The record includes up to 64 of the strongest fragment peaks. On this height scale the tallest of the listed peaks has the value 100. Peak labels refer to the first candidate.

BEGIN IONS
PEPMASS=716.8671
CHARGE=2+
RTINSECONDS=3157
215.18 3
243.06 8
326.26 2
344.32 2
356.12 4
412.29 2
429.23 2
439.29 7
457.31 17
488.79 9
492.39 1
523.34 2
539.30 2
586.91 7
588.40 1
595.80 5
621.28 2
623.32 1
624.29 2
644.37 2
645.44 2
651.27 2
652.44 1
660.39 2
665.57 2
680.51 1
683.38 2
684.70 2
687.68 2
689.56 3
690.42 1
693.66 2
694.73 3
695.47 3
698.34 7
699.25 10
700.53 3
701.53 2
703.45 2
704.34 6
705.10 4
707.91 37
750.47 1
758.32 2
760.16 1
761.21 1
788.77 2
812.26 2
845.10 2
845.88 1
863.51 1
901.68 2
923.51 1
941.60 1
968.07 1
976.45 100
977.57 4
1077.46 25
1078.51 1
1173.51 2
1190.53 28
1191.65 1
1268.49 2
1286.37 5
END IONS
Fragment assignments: 215.18 (a2) | 243.06 (b2) | 356.12 (b3) | 429.23 (a4) | 439.29 (b4-H2O) | 457.31 (b4) | 488.79 (y8++) | 586.91 (y10-H2O++) | 595.80 (y10++) | 621.28 (y5) | 660.39 (y11++) | 707.91 (precursor-H2O++) | 976.45 (y8) | 977.57 (y8 M+1) | 1077.46 (y9) | 1078.51 (y9 M+1) | 1190.53 (y10) | 1191.65 (y10 M+1) | 1268.49 (b11-H2O)
Rank 1: LELTPEEETMIK 0.99
Modified residues: none
Calculated mass: 1431.7167 Da
Mass error: +2.1 ppm
Bond coverage: 5 of 11
Neutral mass: 1431.720 Da
Residues whose order the peaks leave open: P5-E7, E8-K12

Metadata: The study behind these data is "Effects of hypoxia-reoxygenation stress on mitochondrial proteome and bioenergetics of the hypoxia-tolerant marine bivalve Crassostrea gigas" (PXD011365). The sample derives from Magallana gigas. Sample details: material: gill mitochondria. Protease used: trypsin. Fragmented using CID. Low-resolution MS/MS; allow 0.5 m/z on fragment masses.